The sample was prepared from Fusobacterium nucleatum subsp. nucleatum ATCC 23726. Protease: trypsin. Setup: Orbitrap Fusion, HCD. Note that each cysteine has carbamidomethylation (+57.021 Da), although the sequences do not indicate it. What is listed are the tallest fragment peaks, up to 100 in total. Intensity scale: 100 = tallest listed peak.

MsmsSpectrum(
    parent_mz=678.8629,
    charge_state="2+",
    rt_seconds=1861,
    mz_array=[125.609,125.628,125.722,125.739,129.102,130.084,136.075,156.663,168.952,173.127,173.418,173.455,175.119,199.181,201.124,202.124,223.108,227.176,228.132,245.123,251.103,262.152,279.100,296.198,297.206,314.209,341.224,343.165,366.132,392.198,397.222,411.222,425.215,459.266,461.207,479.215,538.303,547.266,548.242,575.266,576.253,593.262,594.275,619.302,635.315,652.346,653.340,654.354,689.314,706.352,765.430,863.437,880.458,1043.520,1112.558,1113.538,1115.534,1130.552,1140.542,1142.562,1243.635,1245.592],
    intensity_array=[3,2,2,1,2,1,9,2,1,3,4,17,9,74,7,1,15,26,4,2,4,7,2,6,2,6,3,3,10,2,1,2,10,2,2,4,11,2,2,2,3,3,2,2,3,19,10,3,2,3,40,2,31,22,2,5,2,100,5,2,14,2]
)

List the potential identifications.
ILSYDLNLYSR
Probability: 99%

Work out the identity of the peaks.
ion	m/z
Imm-Y	136.075
LS-CO internal	173.127
y1	175.119
a2	199.181
LS internal	201.124
SY-CO internal	223.108
b2	227.176
y2-NH3	245.123
SY internal	251.103
y2	262.152
YD internal	279.100
b3-H2O	296.198
b3	314.209
DLN internal	343.165
SYD internal	366.132
y3	425.215
b4-H2O	459.266
LSYD internal	479.215
y4	538.303
y5-NH3	635.315
y5	652.346
y6	765.430
y7-NH3	863.437
y7	880.458
y8	1043.520
y9	1130.552
y10	1243.635

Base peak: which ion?
m/z 1130.552 is assigned as y9, that is, the last 9 residues (SYDLNLYSR), charge 1+.

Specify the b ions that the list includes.
b2 and b3.

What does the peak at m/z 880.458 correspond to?
The peak at m/z 880.458 is assigned to y7, which represents the last 7 residues (DLNLYSR), charge 1+.